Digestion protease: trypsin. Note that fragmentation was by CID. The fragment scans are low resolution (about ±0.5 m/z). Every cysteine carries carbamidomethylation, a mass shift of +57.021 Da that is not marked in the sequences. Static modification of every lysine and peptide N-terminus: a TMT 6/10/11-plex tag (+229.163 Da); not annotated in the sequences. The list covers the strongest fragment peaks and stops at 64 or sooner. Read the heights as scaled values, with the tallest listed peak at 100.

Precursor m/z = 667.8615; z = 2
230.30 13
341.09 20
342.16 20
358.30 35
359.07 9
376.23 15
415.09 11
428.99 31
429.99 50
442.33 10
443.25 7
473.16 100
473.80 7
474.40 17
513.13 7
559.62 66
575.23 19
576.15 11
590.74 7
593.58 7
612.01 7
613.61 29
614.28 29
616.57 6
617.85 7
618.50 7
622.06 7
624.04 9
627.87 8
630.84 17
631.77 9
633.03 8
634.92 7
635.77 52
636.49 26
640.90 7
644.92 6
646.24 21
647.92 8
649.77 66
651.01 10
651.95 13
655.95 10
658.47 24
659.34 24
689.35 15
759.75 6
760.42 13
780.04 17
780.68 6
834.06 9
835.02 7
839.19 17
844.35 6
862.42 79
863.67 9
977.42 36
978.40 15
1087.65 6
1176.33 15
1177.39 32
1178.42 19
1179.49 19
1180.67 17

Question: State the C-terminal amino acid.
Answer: The residue is lysine (K).

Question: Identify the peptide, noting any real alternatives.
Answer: {"QGCASEPK": "very strong"}

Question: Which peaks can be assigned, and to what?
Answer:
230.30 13 none
341.09 20 none
342.16 20 none
358.30 35 b(1) or y(1)-H2O
359.07 9 none
376.23 15 y(1)
415.09 11 b(2)
428.99 31 none
429.99 50 none
442.33 10 none
443.25 7 none
473.16 100 y(2)
473.80 7 none
474.40 17 none
513.13 7 none
559.62 66 none
575.23 19 b(3)
576.15 11 none
590.74 7 none
593.58 7 none
612.01 7 none
613.61 29 none
614.28 29 none
616.57 6 none
617.85 7 none
618.50 7 none
622.06 7 none
624.04 9 none
627.87 8 none
630.84 17 none
631.77 9 none
633.03 8 none
634.92 7 none
635.77 52 none
636.49 26 none
640.90 7 none
644.92 6 none
646.24 21 b(4)
647.92 8 none
649.77 66 none
651.01 10 none
651.95 13 none
655.95 10 none
658.47 24 none
659.34 24 none
689.35 15 y(4)
759.75 6 none
760.42 13 y(5)
780.04 17 none
780.68 6 none
834.06 9 none
835.02 7 none
839.19 17 none
844.35 6 b(6)-H2O
862.42 79 b(6)
863.67 9 none
977.42 36 y(7)
978.40 15 y(7) iso1
1087.65 6 none
1176.33 15 none
1177.39 32 none
1178.42 19 none
1179.49 19 none
1180.67 17 none

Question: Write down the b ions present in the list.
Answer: b2, b3, b4 and b6.

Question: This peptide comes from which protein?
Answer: Transcription factor HIVEP2 (HIVEP2, P31629, Homo sapiens), residues 1498 to 1505 (other genes whose proteins hold it: 1).